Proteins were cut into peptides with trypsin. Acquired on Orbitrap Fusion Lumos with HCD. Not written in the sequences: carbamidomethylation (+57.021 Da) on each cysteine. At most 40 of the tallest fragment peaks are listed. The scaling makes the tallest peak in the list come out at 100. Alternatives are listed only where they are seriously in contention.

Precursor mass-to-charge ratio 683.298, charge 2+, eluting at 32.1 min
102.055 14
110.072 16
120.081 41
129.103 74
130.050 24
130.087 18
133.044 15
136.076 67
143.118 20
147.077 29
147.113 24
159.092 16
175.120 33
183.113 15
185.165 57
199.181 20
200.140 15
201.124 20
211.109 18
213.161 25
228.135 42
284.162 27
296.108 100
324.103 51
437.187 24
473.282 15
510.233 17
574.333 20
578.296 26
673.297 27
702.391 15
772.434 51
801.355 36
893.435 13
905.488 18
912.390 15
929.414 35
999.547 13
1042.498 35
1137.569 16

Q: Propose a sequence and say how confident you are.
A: CYLQQYYRGD
Confidence: 0.99

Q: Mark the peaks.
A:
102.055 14 ?
110.072 16 ?
120.081 41 ?
129.103 74 ?
130.050 24 ?
130.087 18 ?
133.044 15 a1
136.076 67 imm(Y)
143.118 20 ?
147.077 29 ?
147.113 24 ?
159.092 16 ?
175.120 33 ?
183.113 15 ?
185.165 57 ?
199.181 20 ?
200.140 15 ?
201.124 20 ?
211.109 18 ?
213.161 25 ?
228.135 42 ?
284.162 27 ?
296.108 100 a2
324.103 51 b2
437.187 24 b3
473.282 15 ?
510.233 17 y4
574.333 20 ?
578.296 26 ?
673.297 27 y5
702.391 15 ?
772.434 51 ?
801.355 36 y6
893.435 13 ?
905.488 18 ?
912.390 15 y7-NH3
929.414 35 y7
999.547 13 ?
1042.498 35 y8
1137.569 16 ?